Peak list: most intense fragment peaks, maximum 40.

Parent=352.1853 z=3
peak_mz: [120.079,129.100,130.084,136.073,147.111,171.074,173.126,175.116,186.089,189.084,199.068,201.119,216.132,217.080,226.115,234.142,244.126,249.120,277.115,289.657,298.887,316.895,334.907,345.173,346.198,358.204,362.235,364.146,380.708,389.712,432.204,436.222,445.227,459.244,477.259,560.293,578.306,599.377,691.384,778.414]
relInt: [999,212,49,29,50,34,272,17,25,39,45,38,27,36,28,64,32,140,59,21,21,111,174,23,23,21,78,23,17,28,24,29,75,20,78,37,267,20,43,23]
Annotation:
147.111 y1+ +K
234.142 y2+ +S
362.235 y3+ +K
477.259 y4+ +D
578.306 y5+ +T
289.657 y5++
691.384 y6+ +L
346.198 y6++
778.414 y7+ +S
389.712 y7++
277.115 b2+ +FE
364.146 b3+ +S
129.100 y1-H2O+
130.084 y1-NH3+
216.132 y2-H2O+
560.293 y5-H2O+
380.708 y7-H2O++
445.227 y8-H2O++
249.120 a2+
173.126 internal SL-CO
189.084 internal ES-CO
199.068 internal ES-H2O
201.119 internal SL
217.080 internal ES
244.126 internal DK
345.173 internal TDK
432.204 internal TDKS
120.079 imm. F
Call: FESLTDKSK [secure, 99%]
Mods: none | Molecular formula: C46H75N11O17 | Calculated mass: 1053.5342 Da | Precursor error: -0.2 ppm | Matched intensity: 84% | Bonds covered: 7 of 8 | Precursor neutral mass: 1053.534 Da

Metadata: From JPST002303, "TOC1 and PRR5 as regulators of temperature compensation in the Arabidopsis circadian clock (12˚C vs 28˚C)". The sample was taken from Arabidopsis thaliana. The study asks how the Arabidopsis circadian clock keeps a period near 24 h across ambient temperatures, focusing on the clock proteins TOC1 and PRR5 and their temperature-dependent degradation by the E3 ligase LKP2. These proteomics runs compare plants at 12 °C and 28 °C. Digestion was done with trypsin. Tandem mass spectra were obtained on Orbitrap Exploris 480 by means of HCD fragmentation.